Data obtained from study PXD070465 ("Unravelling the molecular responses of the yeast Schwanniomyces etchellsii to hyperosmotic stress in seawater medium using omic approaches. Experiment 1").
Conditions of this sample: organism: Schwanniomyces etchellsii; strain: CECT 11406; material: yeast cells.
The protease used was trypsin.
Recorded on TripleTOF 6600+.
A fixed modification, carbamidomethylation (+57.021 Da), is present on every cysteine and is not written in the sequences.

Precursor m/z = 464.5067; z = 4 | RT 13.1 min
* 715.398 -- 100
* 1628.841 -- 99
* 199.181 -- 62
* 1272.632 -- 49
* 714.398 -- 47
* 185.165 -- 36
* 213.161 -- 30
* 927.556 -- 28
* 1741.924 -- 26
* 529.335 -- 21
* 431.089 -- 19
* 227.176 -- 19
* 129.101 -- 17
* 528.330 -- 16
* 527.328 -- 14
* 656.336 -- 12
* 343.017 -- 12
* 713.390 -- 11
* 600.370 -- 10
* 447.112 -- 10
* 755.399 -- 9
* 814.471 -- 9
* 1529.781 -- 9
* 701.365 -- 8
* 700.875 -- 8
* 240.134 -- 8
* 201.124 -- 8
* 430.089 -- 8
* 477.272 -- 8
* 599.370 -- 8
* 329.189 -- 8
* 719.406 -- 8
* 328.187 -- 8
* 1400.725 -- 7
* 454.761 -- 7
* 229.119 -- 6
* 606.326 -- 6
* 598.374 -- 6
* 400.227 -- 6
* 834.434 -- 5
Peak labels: 477.272 y4, 606.326 y5, 719.406 y6, 834.434 y7, 1272.632 y11, 1400.725 y12, 700.875 y12²⁺, 1529.781 y13, 1628.841 y14, 1741.924 y15, 227.176 b2, 129.101 y1-H2O, 199.181 a2
Assignment: LIVEKPFGHDLESSRK (confidence 99%)
Modifications: none
Chemical formula: C83H135N23O25
Monoisotopic mass: 1853.9999 Da
Share of listed intensity explained: 41%
Cleavages seen: 9 of 15
Measured neutral mass: 1853.998 Da